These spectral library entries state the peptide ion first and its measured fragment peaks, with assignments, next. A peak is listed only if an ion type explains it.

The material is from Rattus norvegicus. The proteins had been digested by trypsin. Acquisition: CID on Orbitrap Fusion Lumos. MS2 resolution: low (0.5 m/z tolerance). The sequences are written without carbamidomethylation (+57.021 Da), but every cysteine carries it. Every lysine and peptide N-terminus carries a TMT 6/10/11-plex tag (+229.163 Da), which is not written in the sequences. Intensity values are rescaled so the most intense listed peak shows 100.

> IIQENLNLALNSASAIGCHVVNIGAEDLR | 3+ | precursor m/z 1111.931
```
* 584.53  75 b3
* 660.33  48 y6
* 661.34  19 y6 13C
* 720.64  37 y13^2+
* 773.47  17 y7
* 812.73  18 y15^2+ or b13^2+
* 856.20  24 y16^2+ or b14^2+
* 887.58  39 y8
* 891.50  19 y17^2+ or b15^2+
* 935.22  22 y18^2+
* 940.73  34 b6
* 986.52  76 y9
* 987.65  47 y9 13C
* 1048.55  17 y20^2+
* 1054.56  39 b7
* 1085.92  100 y10
* 1086.80  22 y10 13C
* 1140.57  16 y22^2+
* 1167.70  38 b8
* 1222.64  39 y11
* 1223.62  20 y11 13C
* 1224.62  92 b21^2+
* 1238.82  41 b9
* 1351.81  27 b10
* 1352.81  25 b10 13C
* 1382.75  22 y12
* 1439.82  67 y13
* 1440.74  61 y13 13C
* 1552.92  27 y14 or b12
* 1580.72  18 b28^2+
* 1895.07  22 b16
```
Conf.: high, 99%

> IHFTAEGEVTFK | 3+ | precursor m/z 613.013
```
* 376.28  35 y1
* 377.33  11 y1 13C
* 464.81  20 b6^2+
* 493.19  9 b7^2+ or y11-H2O^3+
* 523.33  37 y2
* 524.23  6 y2 13C
* 557.93  100 b8^2+
* 624.44  60 y3
* 625.39  7 y3 13C
* 649.03  43 b10-H2O^2+
* 657.95  47 b10^2+
* 799.46  5 b5
* 928.53  6 b6
```
Conf.: high, 99%